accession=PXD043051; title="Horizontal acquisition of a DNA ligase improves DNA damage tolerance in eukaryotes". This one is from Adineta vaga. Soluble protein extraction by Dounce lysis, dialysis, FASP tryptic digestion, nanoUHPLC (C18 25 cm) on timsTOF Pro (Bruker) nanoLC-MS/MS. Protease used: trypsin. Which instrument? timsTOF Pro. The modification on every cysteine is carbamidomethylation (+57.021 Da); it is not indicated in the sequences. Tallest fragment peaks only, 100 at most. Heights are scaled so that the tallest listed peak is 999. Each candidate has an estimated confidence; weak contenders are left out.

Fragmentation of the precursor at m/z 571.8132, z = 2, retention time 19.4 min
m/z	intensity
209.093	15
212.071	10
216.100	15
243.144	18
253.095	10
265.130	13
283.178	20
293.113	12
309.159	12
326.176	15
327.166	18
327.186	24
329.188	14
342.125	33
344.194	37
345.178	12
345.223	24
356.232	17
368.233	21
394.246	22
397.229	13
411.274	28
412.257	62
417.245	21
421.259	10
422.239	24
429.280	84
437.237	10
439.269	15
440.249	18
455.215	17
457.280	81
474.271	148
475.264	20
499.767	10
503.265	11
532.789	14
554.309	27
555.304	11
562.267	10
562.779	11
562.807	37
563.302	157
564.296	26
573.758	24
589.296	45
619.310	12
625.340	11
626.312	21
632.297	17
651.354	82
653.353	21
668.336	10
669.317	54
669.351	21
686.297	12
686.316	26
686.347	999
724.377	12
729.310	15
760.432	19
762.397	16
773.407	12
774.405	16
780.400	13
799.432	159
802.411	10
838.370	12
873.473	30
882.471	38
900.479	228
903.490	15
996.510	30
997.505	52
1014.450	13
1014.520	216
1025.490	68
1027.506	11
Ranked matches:
- KNTIPDEIGR: 99%
Calculated mass: 1141.6091 Da
Mass error: +2.4 ppm
Matched intensity: 74%
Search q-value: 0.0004
Observed mass: 1141.612 Da
Fragment annotation: y6 686.347, y8 900.479, y9 1014.520, y7 799.432, precursor-NH3^2+ 563.302, y4 474.271, a4 429.280, b6-H2O 651.354, b4 457.280, y6-NH3 669.317, y9-NH3 997.505, y5 589.296, y8-H2O 882.471, b3 344.194, precursor-H2O^2+ 562.807, y9-H2O 996.510, y3 345.223, b6 669.351, b3-NH3 327.166, b2 243.144, b4-NH3 440.249, int IPDE 455.215, int NT 216.100, b4-H2O 439.269, b3-H2O 326.176, b7-H2O 780.400, y6-H2O 668.336